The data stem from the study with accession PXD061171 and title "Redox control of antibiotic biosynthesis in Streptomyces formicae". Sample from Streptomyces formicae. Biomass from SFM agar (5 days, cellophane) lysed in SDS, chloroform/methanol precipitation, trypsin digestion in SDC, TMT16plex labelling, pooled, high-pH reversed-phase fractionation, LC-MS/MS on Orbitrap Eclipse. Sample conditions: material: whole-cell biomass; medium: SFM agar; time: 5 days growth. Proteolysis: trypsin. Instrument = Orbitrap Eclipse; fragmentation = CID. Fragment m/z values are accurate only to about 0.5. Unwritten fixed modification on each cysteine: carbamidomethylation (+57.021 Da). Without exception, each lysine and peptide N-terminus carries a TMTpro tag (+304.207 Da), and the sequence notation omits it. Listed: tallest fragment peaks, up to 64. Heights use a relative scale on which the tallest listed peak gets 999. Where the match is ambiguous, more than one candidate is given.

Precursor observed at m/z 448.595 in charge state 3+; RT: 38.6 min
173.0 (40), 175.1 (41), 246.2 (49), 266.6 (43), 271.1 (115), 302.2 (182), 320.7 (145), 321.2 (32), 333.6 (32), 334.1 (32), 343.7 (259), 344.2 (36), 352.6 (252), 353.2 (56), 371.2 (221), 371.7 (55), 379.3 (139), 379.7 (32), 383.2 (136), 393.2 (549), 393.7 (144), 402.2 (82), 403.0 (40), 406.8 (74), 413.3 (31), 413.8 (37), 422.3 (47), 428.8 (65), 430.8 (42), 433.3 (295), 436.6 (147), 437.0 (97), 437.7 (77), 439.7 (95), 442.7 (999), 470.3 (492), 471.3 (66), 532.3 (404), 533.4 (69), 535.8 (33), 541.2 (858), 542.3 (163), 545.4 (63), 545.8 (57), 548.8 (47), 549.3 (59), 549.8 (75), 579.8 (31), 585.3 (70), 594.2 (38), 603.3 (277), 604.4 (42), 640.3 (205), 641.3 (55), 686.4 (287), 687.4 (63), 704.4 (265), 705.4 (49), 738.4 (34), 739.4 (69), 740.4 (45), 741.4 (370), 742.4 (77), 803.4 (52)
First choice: QVATVASHAR
Certainty: very strong, 99%
Alternatives: -
Molecular formula: C51[13C]7H99N17[15N]2O17; Calculated mass: 1342.7642 Da; Explained intensity: 73%; Bond coverage: 9 of 9; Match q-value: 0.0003; Source protein: Putative peptidase (KY5_5229c, A0A291QFF3); Neutral mass: 1342.763 Da; Order not shown by the fragments: none
Peak labels:
175.1 y1
246.2 y2
383.2 y3
470.3 y4
541.2 y5
271.1 y5^2
640.3 y6
320.7 y6^2
741.4 y7
371.2 y7^2
406.8 y8^2
433.3 b1
532.3 b2
603.3 b3
302.2 b3^2
704.4 b4
803.4 b5
402.2 b5^2
549.8 b8^2
686.4 b4-18
393.2 b5-18^2
442.7 precursor-18^3
471.3 y4+i
533.4 b2+i
542.3 y5+i
604.4 b3+i
641.3 y6+i
705.4 b4+i
742.4 y7+i